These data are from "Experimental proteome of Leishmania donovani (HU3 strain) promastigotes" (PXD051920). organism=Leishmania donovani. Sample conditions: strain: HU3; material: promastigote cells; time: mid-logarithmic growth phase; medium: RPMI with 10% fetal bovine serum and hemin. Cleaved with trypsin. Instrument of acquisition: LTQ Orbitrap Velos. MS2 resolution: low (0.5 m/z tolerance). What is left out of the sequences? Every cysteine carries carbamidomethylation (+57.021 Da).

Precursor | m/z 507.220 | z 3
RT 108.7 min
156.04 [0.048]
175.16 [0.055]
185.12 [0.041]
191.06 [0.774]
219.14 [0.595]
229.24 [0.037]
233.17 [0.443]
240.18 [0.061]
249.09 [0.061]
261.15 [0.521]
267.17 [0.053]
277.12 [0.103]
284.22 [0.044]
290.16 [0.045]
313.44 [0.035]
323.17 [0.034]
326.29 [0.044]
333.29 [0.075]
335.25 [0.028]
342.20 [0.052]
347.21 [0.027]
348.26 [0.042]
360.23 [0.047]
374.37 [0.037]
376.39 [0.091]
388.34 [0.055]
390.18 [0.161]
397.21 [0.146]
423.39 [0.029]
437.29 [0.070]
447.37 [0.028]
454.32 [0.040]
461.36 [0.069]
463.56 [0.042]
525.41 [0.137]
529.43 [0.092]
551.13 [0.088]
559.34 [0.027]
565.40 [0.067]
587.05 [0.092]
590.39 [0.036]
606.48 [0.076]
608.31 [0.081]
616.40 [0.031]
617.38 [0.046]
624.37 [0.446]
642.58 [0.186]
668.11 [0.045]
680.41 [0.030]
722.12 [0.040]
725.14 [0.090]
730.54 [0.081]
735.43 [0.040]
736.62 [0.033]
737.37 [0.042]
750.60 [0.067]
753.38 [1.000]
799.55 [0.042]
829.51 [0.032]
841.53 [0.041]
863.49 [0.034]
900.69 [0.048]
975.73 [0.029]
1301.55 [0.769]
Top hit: AFEDDDFDKFDR - near certain, 99%
Mods: none
Formula: C67H90N16O25
Bond coverage: 9 of 11
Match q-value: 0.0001
Observed mass: 1518.638 Da
Order not fixed by the main ion series: D5-F7
Ions assigned: 191.06: a2; 1301.55: y10; 219.14: b2; 642.58: y10-H2O^2; 529.43: y8^2; 587.05: y9^2; 725.14: y11^2; 437.29: y3; 565.40: y4; 175.16: y1; 290.16: y2; 348.26: b3; 680.41: y5